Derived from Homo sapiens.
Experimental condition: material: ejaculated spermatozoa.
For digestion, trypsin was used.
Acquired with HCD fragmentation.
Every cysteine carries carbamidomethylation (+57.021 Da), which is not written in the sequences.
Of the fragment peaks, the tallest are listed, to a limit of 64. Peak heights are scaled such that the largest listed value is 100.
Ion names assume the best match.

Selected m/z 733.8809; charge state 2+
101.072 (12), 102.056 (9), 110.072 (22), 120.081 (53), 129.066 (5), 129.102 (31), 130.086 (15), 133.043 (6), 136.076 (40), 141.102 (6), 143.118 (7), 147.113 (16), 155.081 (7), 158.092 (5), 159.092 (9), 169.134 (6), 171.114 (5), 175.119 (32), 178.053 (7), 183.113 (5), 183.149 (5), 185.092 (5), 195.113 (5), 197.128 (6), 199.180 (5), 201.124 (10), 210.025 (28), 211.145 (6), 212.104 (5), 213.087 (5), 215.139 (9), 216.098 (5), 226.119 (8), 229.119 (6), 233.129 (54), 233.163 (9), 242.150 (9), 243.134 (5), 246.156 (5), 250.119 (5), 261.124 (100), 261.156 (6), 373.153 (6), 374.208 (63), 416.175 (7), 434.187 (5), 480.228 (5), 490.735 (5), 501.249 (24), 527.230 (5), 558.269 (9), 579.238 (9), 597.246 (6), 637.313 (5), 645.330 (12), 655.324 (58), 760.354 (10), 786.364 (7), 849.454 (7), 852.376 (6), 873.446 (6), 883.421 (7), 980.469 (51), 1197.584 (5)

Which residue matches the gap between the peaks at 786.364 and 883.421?
The spacing comes out at 97.057. That corresponds to proline (P), residue mass 97.053.

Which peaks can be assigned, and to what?
129.102 y1-H2O
130.086 y1-NH3
133.043 C(cam) immonium
136.076 Y immonium
147.113 y1
155.081 internal-PG
183.149 internal-LP-CO
195.113 internal-PP
211.145 internal-LP
233.129 a2
261.124 b2
374.208 b3
480.228 internal-PPMPG
490.735 y9^2+
501.249 y4
558.269 y5
655.324 y6
786.364 y7
883.421 y8
980.469 y9

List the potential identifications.
PYLLPPMPGPPCK (0.99)